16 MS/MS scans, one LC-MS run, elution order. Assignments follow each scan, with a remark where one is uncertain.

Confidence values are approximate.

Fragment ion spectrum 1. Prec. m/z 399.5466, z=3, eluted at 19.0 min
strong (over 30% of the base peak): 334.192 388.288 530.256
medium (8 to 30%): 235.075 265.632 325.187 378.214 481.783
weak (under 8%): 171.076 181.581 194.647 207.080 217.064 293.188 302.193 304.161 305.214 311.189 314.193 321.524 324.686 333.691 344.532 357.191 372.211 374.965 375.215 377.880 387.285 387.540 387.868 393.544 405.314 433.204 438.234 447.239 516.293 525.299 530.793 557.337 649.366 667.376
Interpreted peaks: no ion series assigned
Shortlist: no confident match
Measured neutral mass: 1195.618 Da

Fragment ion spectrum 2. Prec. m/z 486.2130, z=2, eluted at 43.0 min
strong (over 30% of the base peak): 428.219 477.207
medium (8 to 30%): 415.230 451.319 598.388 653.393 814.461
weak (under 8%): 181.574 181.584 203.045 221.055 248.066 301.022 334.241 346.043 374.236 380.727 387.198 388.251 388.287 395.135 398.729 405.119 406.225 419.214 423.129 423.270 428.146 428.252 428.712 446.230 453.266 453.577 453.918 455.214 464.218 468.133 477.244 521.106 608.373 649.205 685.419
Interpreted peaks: no ion series assigned
Shortlist: unknown
Measured neutral mass: 970.411 Da

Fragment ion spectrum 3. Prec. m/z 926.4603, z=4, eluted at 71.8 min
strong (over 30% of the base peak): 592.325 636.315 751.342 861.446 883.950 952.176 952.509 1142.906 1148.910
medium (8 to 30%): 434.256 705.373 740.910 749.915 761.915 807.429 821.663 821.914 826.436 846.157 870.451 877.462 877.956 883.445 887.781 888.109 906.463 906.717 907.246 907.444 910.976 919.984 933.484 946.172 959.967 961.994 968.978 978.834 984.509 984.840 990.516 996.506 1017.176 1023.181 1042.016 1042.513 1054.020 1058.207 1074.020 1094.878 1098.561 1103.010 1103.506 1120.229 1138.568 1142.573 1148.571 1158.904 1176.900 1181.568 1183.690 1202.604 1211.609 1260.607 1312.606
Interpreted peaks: no ion series assigned
Shortlist: not identified
Measured neutral mass: 3701.812 Da

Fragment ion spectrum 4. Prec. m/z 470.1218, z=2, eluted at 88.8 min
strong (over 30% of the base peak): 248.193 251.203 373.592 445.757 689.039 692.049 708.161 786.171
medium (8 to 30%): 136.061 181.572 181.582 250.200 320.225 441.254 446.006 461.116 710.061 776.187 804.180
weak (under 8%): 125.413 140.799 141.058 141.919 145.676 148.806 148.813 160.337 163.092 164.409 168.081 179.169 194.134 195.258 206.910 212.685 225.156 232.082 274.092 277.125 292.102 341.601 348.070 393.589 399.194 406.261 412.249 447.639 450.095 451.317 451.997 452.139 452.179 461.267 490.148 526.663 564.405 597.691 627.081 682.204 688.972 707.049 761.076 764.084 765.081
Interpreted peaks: no ion series assigned
Shortlist: unidentified
Measured neutral mass: 938.229 Da

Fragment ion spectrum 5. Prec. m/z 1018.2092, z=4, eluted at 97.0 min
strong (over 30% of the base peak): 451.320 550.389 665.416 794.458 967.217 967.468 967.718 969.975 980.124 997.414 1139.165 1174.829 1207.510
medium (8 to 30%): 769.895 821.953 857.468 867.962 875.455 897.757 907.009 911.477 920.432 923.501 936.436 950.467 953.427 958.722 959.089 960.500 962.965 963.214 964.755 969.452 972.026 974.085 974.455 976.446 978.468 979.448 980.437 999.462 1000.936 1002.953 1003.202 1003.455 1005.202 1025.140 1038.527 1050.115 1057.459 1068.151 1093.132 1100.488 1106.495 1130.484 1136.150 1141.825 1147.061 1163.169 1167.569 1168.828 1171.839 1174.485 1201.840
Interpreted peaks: no ion series assigned
Shortlist: no peptide assigned
Measured neutral mass: 4068.808 Da

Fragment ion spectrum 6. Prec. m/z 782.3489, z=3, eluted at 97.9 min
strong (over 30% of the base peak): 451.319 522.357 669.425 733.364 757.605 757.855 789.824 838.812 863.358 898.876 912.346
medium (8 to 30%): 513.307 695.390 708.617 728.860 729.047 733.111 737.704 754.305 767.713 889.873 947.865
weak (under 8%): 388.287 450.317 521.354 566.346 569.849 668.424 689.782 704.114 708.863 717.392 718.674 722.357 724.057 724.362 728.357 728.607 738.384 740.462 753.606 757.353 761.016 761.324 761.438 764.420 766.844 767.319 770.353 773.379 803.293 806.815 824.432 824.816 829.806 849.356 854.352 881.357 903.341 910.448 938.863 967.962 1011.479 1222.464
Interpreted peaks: no ion series assigned
Shortlist: no confident match
Measured neutral mass: 2344.025 Da

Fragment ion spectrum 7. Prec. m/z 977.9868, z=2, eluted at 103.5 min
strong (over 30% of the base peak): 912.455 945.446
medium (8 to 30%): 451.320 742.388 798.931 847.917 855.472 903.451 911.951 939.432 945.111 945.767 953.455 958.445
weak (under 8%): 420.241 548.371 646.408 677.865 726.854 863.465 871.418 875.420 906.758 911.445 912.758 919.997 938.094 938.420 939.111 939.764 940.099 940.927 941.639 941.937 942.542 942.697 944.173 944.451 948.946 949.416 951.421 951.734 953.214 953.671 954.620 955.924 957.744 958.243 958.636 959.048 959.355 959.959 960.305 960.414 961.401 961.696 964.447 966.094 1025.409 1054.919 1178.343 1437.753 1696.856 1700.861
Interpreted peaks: no ion series assigned
Shortlist: none found
Measured neutral mass: 1953.959 Da

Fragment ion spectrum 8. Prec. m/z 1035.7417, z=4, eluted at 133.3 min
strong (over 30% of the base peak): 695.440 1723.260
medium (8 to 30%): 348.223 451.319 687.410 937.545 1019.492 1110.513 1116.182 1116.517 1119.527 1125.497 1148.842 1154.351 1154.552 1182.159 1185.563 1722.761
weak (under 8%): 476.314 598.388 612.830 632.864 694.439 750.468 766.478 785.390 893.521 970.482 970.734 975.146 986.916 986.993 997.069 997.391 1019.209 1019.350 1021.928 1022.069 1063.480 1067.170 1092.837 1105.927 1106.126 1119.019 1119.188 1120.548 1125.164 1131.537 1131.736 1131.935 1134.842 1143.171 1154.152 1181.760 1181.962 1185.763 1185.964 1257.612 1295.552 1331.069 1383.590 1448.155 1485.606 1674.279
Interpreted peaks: no ion series assigned
Shortlist: none found
Measured neutral mass: 4138.938 Da

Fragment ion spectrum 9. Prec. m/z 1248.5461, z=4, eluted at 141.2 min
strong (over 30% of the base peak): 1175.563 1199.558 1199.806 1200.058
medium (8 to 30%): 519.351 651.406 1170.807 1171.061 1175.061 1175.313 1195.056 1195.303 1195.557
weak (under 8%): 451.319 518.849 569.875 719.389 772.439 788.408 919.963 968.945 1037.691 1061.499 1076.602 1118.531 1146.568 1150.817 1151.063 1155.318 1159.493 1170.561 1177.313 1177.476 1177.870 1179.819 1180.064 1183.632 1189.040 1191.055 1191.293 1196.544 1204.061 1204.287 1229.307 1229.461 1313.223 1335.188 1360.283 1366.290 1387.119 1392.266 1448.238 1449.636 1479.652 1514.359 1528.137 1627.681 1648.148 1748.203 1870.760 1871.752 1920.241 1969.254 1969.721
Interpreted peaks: no ion series assigned
Shortlist: unidentified
Measured neutral mass: 4990.155 Da

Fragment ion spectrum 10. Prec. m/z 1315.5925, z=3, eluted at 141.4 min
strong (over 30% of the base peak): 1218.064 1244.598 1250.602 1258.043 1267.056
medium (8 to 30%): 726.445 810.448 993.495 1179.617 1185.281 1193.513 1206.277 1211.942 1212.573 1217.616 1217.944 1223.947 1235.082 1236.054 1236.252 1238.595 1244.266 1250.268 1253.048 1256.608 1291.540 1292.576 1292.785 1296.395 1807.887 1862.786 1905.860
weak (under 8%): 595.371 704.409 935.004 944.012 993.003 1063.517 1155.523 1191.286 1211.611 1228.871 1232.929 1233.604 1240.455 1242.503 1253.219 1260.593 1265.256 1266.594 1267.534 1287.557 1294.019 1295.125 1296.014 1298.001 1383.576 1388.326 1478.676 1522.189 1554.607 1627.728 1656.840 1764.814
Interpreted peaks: no ion series assigned
Shortlist: no peptide assigned
Measured neutral mass: 3943.756 Da

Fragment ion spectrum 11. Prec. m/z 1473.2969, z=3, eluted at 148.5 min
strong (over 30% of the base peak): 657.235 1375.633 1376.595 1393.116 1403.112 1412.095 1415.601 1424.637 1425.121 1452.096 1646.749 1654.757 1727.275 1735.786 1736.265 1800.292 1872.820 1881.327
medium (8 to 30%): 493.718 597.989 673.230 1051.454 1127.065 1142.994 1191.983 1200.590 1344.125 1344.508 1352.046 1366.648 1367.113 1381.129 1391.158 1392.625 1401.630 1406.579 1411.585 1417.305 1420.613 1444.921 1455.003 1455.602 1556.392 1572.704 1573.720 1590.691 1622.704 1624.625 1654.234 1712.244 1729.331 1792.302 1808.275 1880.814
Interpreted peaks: no ion series assigned
Shortlist: none found
Measured neutral mass: 4416.869 Da

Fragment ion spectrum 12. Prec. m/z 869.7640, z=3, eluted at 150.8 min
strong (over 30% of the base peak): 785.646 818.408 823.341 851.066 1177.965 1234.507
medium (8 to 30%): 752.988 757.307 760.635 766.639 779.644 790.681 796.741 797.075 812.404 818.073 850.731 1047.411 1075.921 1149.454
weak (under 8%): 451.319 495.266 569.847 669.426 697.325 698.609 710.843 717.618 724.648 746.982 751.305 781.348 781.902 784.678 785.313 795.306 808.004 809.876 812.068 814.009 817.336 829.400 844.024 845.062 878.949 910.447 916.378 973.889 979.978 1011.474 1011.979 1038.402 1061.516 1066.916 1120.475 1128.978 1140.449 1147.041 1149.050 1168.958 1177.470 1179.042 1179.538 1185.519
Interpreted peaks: no ion series assigned
Shortlist: unassigned
Measured neutral mass: 2606.270 Da

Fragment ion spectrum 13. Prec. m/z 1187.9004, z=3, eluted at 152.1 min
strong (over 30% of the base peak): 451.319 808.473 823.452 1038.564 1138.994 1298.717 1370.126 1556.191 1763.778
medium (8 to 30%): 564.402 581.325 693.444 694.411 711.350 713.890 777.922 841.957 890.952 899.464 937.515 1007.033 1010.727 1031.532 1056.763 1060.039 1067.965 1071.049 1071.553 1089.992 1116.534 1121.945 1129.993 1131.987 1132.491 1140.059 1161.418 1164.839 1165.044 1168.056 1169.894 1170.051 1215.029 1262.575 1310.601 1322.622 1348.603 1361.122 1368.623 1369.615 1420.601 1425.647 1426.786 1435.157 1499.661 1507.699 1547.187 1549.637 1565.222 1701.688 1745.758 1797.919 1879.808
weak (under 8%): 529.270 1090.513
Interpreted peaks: no ion series assigned
Shortlist: unidentified
Measured neutral mass: 3560.679 Da

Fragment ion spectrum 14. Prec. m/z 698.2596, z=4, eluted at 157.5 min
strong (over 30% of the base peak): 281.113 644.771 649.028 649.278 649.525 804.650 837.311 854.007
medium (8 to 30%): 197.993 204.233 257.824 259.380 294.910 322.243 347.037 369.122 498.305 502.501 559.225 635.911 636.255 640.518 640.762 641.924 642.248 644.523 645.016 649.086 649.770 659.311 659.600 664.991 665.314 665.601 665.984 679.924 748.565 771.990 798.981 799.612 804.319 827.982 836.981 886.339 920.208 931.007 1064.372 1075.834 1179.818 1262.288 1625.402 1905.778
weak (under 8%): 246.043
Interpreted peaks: no ion series assigned
Shortlist: unassigned
Measured neutral mass: 2789.009 Da

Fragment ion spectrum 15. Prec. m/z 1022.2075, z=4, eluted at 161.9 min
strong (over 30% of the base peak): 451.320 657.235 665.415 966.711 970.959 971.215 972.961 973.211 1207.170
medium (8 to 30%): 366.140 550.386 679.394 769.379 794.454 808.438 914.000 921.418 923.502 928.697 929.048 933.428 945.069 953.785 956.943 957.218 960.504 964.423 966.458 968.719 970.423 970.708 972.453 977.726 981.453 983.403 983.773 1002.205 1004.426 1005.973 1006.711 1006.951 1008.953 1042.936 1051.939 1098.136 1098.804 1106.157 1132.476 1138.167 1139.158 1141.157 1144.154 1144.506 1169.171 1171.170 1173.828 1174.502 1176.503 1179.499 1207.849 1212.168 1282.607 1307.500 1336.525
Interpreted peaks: no ion series assigned
Shortlist: none found
Measured neutral mass: 4084.801 Da

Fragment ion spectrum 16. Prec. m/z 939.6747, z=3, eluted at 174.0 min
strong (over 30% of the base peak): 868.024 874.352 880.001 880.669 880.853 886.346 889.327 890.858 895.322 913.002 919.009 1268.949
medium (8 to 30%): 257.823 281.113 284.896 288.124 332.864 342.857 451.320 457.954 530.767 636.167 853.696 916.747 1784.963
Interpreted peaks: no ion series assigned
Shortlist: not identified
Measured neutral mass: 2816.002 Da

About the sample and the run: Biological source: Mus musculus. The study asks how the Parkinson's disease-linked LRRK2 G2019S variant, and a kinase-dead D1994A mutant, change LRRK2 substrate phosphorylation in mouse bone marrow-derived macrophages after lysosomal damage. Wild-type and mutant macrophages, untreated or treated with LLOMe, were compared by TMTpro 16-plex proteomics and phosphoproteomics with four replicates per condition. Sample conditions: material: bone marrow-derived macrophages. Proteins were proteolysed with trypsin. Fragmentation was carried out by CID, with Orbitrap Eclipse as the instrument.